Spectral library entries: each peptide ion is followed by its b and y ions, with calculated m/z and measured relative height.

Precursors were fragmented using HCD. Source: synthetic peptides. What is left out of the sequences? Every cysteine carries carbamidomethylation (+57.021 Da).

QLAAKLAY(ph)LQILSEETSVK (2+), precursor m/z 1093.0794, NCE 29
147.113 : 19 <y_1>
242.150 : 31 <b_2>
246.181 : 22 <y_2>
313.187 : 32 <b_3>
333.213 : 33 <y_3>
384.224 : 25 <b_4>
434.261 : 40 <y_4>
563.304 : 42 <y_5>
625.403 : 41 <b_6>
696.440 : 24 <b_7>
779.378 : 78 <y_7>
892.462 : 100 <y_8>
901.471 : 51 <y_15²⁺>
936.990 : 28 <y_16²⁺>
972.508 : 35 <y_17²⁺>
1005.546 : 38 <y_9>
1133.605 : 36 <y_10>
1246.689 : 45 <y_11>
1489.719 : 51 <y_12>
1560.756 : 59 <y_13>
1673.840 : 35 <y_14>

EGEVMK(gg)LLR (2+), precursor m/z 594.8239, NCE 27
175.119 : 29 <y_1>
187.071 : 7 <b_2>
288.203 : 28 <y_2>
316.114 : 27 <b_3>
387.736 : 17 <y_5²⁺>
401.287 : 41 <y_3>
415.182 : 9 <b_4>
437.271 : 18 <y_6²⁺>
501.792 : 4 <y_7²⁺>
530.303 : 9 <y_8²⁺>
546.223 : 4 <b_5>
643.425 : 62 <y_4>
774.465 : 100 <y_5>
788.361 : 5 <b_6>
873.534 : 43 <y_6>
901.445 : 3 <b_7>
1002.576 : 8 <y_7>
1014.529 : 8 <b_8>
1059.598 : 4 <y_8>

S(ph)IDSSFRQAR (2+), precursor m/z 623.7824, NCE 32
175.119 : 17 <y_1>
246.156 : 3 <y_2>
339.196 : 2 <y_5²⁺>
374.215 : 6 <y_3>
382.712 : 5 <y_6²⁺>
426.228 : 100 <y_7²⁺>
483.741 : 17 <y_8²⁺>
540.283 : 54 <y_9²⁺>

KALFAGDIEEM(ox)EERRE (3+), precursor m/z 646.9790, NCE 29
200.139 : 16 <b_2>
230.635 : 11 <y_3²⁺>
295.156 : 5 <y_4²⁺>
304.162 : 2 <y_2>
313.223 : 18 <b_3>
433.195 : 5 <y_6²⁺>
460.292 : 9 <b_4>
497.717 : 7 <y_7²⁺>
531.329 : 5 <b_5>
618.780 : 30 <y_9²⁺>
675.816 : 2 <b_12²⁺>
676.293 : 5 <y_10²⁺>
703.377 : 7 <b_7>
704.804 : 34 <y_11²⁺>
740.323 : 66 <y_12²⁺>
813.857 : 91 <y_13²⁺>
870.399 : 100 <y_14²⁺>
905.917 : 89 <y_15²⁺>